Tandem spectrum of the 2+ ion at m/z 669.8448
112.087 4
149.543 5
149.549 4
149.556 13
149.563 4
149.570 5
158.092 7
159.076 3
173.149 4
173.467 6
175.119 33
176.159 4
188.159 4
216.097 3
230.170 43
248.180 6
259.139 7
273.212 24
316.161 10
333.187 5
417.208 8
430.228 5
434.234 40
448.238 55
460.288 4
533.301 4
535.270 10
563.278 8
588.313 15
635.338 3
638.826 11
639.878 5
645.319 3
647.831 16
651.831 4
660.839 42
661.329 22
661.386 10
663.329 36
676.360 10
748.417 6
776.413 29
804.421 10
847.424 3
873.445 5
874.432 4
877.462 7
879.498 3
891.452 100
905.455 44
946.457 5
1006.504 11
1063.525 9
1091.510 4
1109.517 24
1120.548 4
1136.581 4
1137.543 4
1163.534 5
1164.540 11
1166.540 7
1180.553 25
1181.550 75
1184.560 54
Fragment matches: 175.119 y1, 333.187 y3, 434.234 y4, 563.278 y5, 676.360 y6, 804.421 y7, 891.452 y8, 448.238 b1, 535.270 b2, 663.329 b3, 776.413 b4, 905.455 b5, 1006.504 b6, 1063.525 b7, 158.092 y1-NH3, 259.139 y2-NH3, 316.161 y3-NH3, 417.208 y4-NH3, 873.445 y8-H2O, 874.432 y8-NH3, 645.319 b3-H2O, 635.338 a3, 748.417 a4, 877.462 a5, 660.839 precursor-H2O++, 661.329 precursor-NH3++, 159.076 int TG, 216.097 int SQ, 112.087 immonium R-NH3, 230.170 tag ion
Best hit: (tmt)-W(diox)SQIETGTR
How sure: 0.90
PTMs: a TMT 6/10/11-plex tag on the N-terminus and dioxidation on W1
Monoisotopic mass: 1337.6778 Da
Matched intensity: 60%
Bonds covered: 8 of 8
From protein: FAD-binding PCMH-type domain-containing protein (CTHT_0069200, G0SH96)
Residues: 590-598
Protein's organism: Chaetomium thermophilum

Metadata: The sample analysed here came from Thermochaetoides thermophila. Conditions of this sample: strain: CGMCC 3.17990; material: mycelium; medium: CCM medium; time: 3 days growth; temperature: 30, 50 and 55 °C mixed in one TMT set; fraction: 18. The peptides come from proteins digested with trypsin. Instrument: Q Exactive Plus, HCD.